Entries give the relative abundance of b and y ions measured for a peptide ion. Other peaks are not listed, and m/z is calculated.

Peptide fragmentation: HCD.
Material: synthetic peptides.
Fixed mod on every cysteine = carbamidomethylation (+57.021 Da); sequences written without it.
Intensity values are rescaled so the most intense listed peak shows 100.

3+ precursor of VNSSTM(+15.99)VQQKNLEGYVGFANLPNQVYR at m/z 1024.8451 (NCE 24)
175.12 | 8 <y1> / 338.18 | 13 <y2> / 445.25 | 15 <y7 2+> / 617.30 | 5 <b11 2+>
673.84 | 6 <b12 2+> / 738.36 | 12 <b13 2+> / 770.90 | 43 <y13 2+> / 776.40 | 100 <y6>
799.41 | 9 <y14 2+> / 848.40 | 27 <b15 2+> / 889.49 | 23 <y7> / 897.94 | 18 <b16 2+>
926.45 | 9 <b17 2+> / 991.45 | 13 <b9> / 1003.53 | 79 <y8> / 1035.50 | 10 <b19 2+>
1074.57 | 37 <y9> / 1092.52 | 11 <b20 2+> / 1149.07 | 33 <b21 2+> / 1221.64 | 16 <y10>
1278.66 | 72 <y11> / 1346.67 | 13 <b12> / 1377.73 | 16 <y12> / 1597.81 | 9 <y14>

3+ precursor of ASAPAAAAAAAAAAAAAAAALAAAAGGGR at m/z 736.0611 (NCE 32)
159.08 | 16 <b2> / 175.12 | 34 <y1> / 230.11 | 17 <b3> / 232.14 | 4 <y2>
289.16 | 7 <y3> / 346.18 | 50 <y4> / 417.22 | 42 <y5> / 469.24 | 7 <b6>
488.26 | 62 <y6> / 514.29 | 12 <y13 2+> / 559.29 | 100 <y7> / 585.32 | 10 <y15 2+>
630.33 | 99 <y8> / 656.36 | 7 <y17 2+> / 682.35 | 16 <b9> / 743.42 | 73 <y9>
814.45 | 65 <y10> / 885.49 | 56 <y11> / 895.46 | 15 <b12> / 956.53 | 50 <y12>
966.50 | 12 <b13> / 1027.56 | 41 <y13> / 1098.60 | 24 <y14> / 1169.64 | 10 <y15>
1240.68 | 6 <y16>

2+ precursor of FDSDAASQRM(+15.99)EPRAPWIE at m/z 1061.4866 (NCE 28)
544.28 | 9 <y4> / 615.31 | 3 <y5> / 754.33 | 9 <b13 2+> / 758.37 | 2 <y12 2+>
789.85 | 8 <b14 2+> / 793.89 | 4 <y13 2+> / 829.41 | 66 <y14 2+> / 868.47 | 68 <y7>
930.44 | 100 <y16 2+> / 931.42 | 3 <b16 2+> / 978.43 | 4 <b9> / 987.95 | 20 <y17 2+>
987.96 | 20 <b17 2+> / 1144.55 | 3 <y9> / 1254.51 | 21 <b11>

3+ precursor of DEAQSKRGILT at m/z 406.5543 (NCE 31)
120.07 | 100 <y1> / 233.15 | 15 <y2> / 245.08 | 61 <b2> / 387.75 | 14 <y7 2+>
451.77 | 13 <y8 2+> / 487.29 | 59 <y9 2+> / 559.36 | 5 <y5> / 687.45 | 10 <y6>
774.48 | 61 <y7> / 902.54 | 7 <y8>

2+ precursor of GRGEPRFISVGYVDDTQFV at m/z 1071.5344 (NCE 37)
118.09 | 5 <y1> / 214.13 | 12 <b2> / 265.15 | 12 <y2> / 400.19 | 55 <b4>
500.77 | 5 <b9 2+> / 578.81 | 10 <b11 2+> / 653.35 | 5 <b6> / 660.35 | 11 <b12 2+>
709.88 | 5 <b13 2+> / 767.39 | 87 <b14 2+> / 824.91 | 100 <b15 2+> / 939.46 | 10 <b17 2+>

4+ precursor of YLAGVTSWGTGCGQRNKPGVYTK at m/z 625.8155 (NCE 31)
147.11 | 13 <y1> / 248.16 | 3 <y2> / 277.15 | 43 <b2> / 284.16 | 3 <y5 2+>
348.19 | 8 <b3> / 405.21 | 5 <b4> / 411.22 | 8 <y3> / 504.28 | 4 <b5>
522.60 | 3 <y14 3+> / 541.61 | 4 <y15 3+> / 567.31 | 3 <y5> / 603.63 | 11 <y16 3+>
624.35 | 3 <y11 2+> / 632.64 | 11 <y17 3+> / 664.37 | 14 <y6> / 666.33 | 21 <y18 3+>
692.36 | 4 <b7> / 697.35 | 3 <b20 3+> / 699.35 | 4 <y19 3+> / 704.36 | 6 <y12 2+>
718.36 | 8 <y20 3+> / 732.87 | 23 <y13 2+> / 742.04 | 13 <y21 3+> / 783.40 | 18 <y14 2+>
811.91 | 100 <y15 2+> / 904.95 | 47 <y16 2+> / 948.46 | 40 <y17 2+> / 998.99 | 45 <y18 2+>
1077.03 | 4 <y20 2+>

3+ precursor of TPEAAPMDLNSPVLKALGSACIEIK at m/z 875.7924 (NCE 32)
147.11 | 17 <y1> / 199.11 | 50 <b2> / 260.20 | 26 <y2> / 328.15 | 52 <b3>
389.24 | 11 <y3> / 399.19 | 59 <b4> / 470.22 | 46 <b5> / 733.39 | 12 <y6>
813.34 | 11 <b8> / 820.42 | 15 <y7> / 877.44 | 39 <y8> / 907.02 | 15 <y17 2+>
964.53 | 13 <y18 2+> / 990.53 | 33 <y9> / 1061.57 | 46 <y10> / 1078.58 | 100 <y20 2+>
1114.09 | 27 <y21 2+> / 1149.61 | 22 <y22 2+> / 1189.66 | 22 <y11> / 1498.87 | 20 <y14>

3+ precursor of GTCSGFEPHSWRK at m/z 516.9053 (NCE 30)
147.11 | 6 <y1> / 159.08 | 26 <b2> / 303.21 | 3 <y2> / 319.11 | 3 <b3>
357.20 | 10 <y5 2+> / 405.72 | 67 <y6 2+> / 470.24 | 10 <y7 2+> / 489.29 | 7 <y3>
543.78 | 13 <y8 2+> / 572.29 | 61 <y9 2+> / 576.33 | 27 <y4> / 615.80 | 100 <y10 2+>
695.82 | 75 <y11 2+> / 713.38 | 8 <y5> / 810.44 | 54 <y6> / 939.48 | 8 <y7>
1086.55 | 1 <y8> / 1143.57 | 4 <y9> / 1230.60 | 1 <y10>

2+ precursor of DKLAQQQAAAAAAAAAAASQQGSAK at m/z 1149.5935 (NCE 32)
147.11 | 9 <y1> / 218.15 | 11 <y2> / 244.13 | 26 <b2> / 305.18 | 17 <y3>
357.21 | 29 <b3> / 362.20 | 58 <y4> / 428.25 | 40 <b4> / 490.26 | 50 <y5>
556.31 | 30 <b5> / 584.31 | 8 <b12 2+> / 618.32 | 37 <y6> / 619.83 | 9 <b13 2+>
655.35 | 16 <b14 2+> / 684.37 | 36 <b6> / 690.87 | 16 <b15 2+> / 705.35 | 100 <y7>
708.37 | 3 <y17 2+> / 726.38 | 13 <b16 2+> / 761.90 | 6 <b17 2+> / 776.39 | 81 <y8>
797.42 | 3 <b18 2+> / 812.43 | 34 <b7> / 847.43 | 82 <y9> / 883.46 | 41 <b8>
918.46 | 80 <y10> / 954.50 | 47 <b9> / 971.49 | 5 <y22 2+> / 989.50 | 68 <y11>
1025.54 | 43 <b10> / 1060.54 | 77 <y12> / 1092.08 | 13 <y24 2+> / 1096.57 | 44 <b11>
1131.58 | 88 <y13> / 1167.61 | 35 <b12> / 1202.61 | 94 <y14> / 1238.65 | 25 <b13>
1273.65 | 86 <y15> / 1309.69 | 20 <b14> / 1344.69 | 87 <y16> / 1380.72 | 14 <b15>
1415.72 | 68 <y17> / 1451.76 | 15 <b16> / 1486.76 | 62 <y18> / 1522.80 | 9 <b17>
1593.83 | 10 <b18> / 1614.82 | 31 <y19> / 1742.88 | 18 <y20> / 1808.92 | 2 <b20>
1870.94 | 6 <y21> / 1941.97 | 6 <y22>

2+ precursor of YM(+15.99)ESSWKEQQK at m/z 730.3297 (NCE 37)
147.11 | 36 <y1> / 275.17 | 31 <y2> / 311.11 | 100 <b2> / 403.23 | 26 <y3>
440.15 | 28 <b3> / 467.24 | 5 <y7 2+> / 510.76 | 21 <y8 2+> / 527.18 | 6 <b4>
532.27 | 94 <y4> / 575.28 | 12 <y9 2+> / 648.80 | 22 <y10 2+> / 660.37 | 71 <y5>
846.45 | 50 <y6> / 933.48 | 62 <y7> / 1020.51 | 76 <y8> / 1149.55 | 95 <y9>

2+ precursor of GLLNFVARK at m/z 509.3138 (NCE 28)
147.11 | 5 <y1> / 171.11 | 38 <b2> / 284.20 | 22 <b3> / 303.21 | 7 <y2>
310.70 | 2 <y5 2+> / 367.72 | 29 <y6 2+> / 374.25 | 24 <y3> / 398.24 | 7 <b4>
424.26 | 100 <y7 2+> / 436.26 | 1 <b8 2+> / 473.32 | 43 <y4> / 480.80 | 12 <y8 2+>
545.31 | 5 <b5> / 620.39 | 43 <y5> / 644.38 | 1 <b6> / 715.41 | 1 <b7>
734.43 | 69 <y6> / 847.51 | 26 <y7> / 871.51 | 3 <b8>

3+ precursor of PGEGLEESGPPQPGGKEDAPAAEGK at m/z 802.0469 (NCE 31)
147.11 | 11 <y1> / 155.08 | 21 <b2> / 204.13 | 43 <y2> / 284.12 | 26 <b3>
333.18 | 19 <y3> / 341.15 | 18 <b4> / 404.21 | 13 <y4> / 444.21 | 2 <y9 2+>
454.23 | 21 <b5> / 536.77 | 4 <y11 2+> / 565.28 | 17 <y12 2+> / 572.30 | 41 <y6>
583.27 | 17 <b6> / 613.80 | 100 <y13 2+> / 643.34 | 30 <y7> / 712.31 | 18 <b7>
726.36 | 6 <y15 2+> / 758.37 | 19 <y8> / 759.37 | 8 <b16 2+> / 774.89 | 37 <y16 2+>
799.35 | 9 <b8> / 803.40 | 22 <y17 2+> / 846.91 | 26 <y18 2+> / 856.37 | 58 <b9>
881.40 | 4 <b18 2+> / 887.41 | 17 <y9> / 911.43 | 17 <y19 2+> / 916.92 | 3 <b19 2+>
953.42 | 8 <b10> / 975.96 | 13 <y20 2+> / 1061.01 | 10 <y22 2+> / 1072.53 | 6 <y11>
1125.53 | 3 <y23 2+> / 1129.55 | 10 <y12> / 1154.04 | 6 <y24 2+> / 1178.53 | 28 <b12>
1226.60 | 74 <y13> / 1451.71 | 6 <y15>

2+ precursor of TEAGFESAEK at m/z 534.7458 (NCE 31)
147.11 | 39 <y1> / 231.10 | 92 <b2> / 276.16 | 12 <y2> / 302.13 | 11 <b3>
347.19 | 6 <y3> / 355.67 | 2 <y6 2+> / 384.18 | 1 <y7 2+> / 419.70 | 2 <y8 2+>
434.22 | 15 <y4> / 563.27 | 15 <y5> / 710.34 | 8 <y6> / 767.36 | 41 <y7>
838.39 | 100 <y8> / 967.44 | 4 <y9>